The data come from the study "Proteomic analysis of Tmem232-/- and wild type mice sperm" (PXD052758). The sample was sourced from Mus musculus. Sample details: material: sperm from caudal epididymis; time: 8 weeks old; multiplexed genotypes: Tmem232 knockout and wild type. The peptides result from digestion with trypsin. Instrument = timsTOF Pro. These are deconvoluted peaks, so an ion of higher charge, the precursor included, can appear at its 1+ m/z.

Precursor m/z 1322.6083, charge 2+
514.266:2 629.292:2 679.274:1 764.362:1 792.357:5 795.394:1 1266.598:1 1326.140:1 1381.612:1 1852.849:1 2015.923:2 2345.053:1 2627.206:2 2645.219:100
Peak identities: {"795.394": "y6", "1266.598": "y11", "1381.612": "y12", "1852.849": "y17", "2015.923": "y18", "2345.053": "y21", "514.266": "b4", "629.292": "b5", "792.357": "b6", "764.362": "a6"}
Best match: WIDVDYPSSSIN[Deamidated]GGDIETYENIR (good)
Modifications: deamidation on N12; Formula: C116H170N28O43; Error: +1.7 ppm; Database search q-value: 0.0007; Species: Mus musculus; Observed mass: 2643.202 Da; Stretches of unproven order: W1-I2, D3-V4, P7-I11, G13-E17, T18-R23